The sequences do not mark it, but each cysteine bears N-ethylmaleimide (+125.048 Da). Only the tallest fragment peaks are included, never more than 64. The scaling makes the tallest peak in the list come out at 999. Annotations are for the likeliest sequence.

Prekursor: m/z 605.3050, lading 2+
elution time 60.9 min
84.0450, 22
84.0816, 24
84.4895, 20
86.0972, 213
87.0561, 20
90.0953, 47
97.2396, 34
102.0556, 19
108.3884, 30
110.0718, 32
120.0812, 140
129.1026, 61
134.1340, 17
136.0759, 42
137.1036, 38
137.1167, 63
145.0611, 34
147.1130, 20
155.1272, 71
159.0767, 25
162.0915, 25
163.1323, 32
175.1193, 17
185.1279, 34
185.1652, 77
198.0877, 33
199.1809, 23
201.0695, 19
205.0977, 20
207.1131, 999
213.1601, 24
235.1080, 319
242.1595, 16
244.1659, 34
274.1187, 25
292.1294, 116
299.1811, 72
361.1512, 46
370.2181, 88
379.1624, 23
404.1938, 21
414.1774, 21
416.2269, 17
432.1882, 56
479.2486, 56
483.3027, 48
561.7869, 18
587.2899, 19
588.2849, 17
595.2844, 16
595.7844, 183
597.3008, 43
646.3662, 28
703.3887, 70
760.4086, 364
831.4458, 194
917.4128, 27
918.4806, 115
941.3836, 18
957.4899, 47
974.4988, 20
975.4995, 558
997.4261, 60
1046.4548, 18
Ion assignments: 155.13 -> y1, 242.16 -> y2, 299.18 -> y3, 370.22 -> y4, 483.30 -> y5, 646.37 -> y6, 703.39 -> y7, 760.41 -> y8, 831.45 -> y9, 416.23 -> y9++, 918.48 -> y10, 975.50 -> y11, 561.79 -> y12++, 235.11 -> b2, 292.13 -> b3, 379.16 -> b4, 137.12 -> y1-H2O, 957.49 -> y11-H2O, 479.25 -> y11-H2O++, 274.12 -> b3-H2O, 361.15 -> b4-H2O, 432.19 -> b5-H2O, 207.11 -> a2, 145.06 -> internal GS, 159.08 -> internal SA, 185.13 -> internal LA, 205.10 -> internal FG, 86.10 -> immonium L/I, 120.08 -> immonium F, 136.08 -> immonium Y
Peptide call: SFGSAGGYLAGSK(+8)
ID confidence: 99%
Modifications: a heavy SILAC label on K13 | Molecular formula: C47[13C]6H80N12[15N]2O18 | Explained intensity: 78% | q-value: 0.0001 | Protein: serine C-palmitoyltransferase (lace, Q9U912) | Taxon: Drosophila melanogaster | Residues the ladder does not order: none

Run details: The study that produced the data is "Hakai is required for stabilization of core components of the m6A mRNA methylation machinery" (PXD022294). Source species: Drosophila melanogaster. Recorded for this sample: strain: S2R+; material: cells; silac mix: Hakai knockdown (heavy) vs lacZ control knockdown (light), forward. The digesting enzyme was trypsin. Note that the data were acquired on Q Exactive Plus with HCD fragmentation.